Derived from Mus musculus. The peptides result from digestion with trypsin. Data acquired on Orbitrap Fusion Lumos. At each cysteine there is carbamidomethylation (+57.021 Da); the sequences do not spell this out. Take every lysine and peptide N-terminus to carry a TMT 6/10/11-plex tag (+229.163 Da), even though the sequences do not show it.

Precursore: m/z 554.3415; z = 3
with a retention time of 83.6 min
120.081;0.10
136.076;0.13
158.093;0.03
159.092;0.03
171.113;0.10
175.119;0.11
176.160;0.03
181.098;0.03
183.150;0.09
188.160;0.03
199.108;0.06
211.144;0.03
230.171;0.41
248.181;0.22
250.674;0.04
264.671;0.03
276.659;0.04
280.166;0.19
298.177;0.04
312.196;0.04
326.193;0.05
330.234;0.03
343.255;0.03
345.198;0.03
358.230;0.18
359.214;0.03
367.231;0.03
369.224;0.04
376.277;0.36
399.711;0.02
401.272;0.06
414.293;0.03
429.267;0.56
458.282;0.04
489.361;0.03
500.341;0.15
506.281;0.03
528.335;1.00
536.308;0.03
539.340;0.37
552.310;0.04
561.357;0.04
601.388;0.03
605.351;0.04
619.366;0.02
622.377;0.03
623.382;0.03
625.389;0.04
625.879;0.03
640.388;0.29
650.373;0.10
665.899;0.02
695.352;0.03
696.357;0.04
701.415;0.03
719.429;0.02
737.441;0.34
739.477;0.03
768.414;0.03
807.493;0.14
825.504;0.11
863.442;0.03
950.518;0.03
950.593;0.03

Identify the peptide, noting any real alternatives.
#1 QAVPISVPTYK (secure)

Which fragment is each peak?
y1+ 376.277, y2+ 539.340, y3+ 640.388, y4+ 737.441, y4++ 369.224, b1+ 358.230, b2+ 429.267, b3+ 528.335, b4+ 625.389, b6+ 825.504, y3-H2O+ 622.377, y4-H2O+ 719.429, b6-H2O+ 807.493, a1+ 330.234, a2+ 401.272, a3+ 500.341, AV internal 171.113, PT-H2O internal 181.098, PI-CO internal 183.150, PT internal 199.108, PI internal 211.144, PIS-H2O internal 280.166, PIS internal 298.177, imm. Y 136.076, intact tag 230.171

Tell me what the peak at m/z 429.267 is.
m/z 429.267 is assigned as b2+, that is, the first 2 residues (QA), charge 1+.

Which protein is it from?
Sorting nexin-27 (Snx27, Q3UHD6), residues 159 to 169.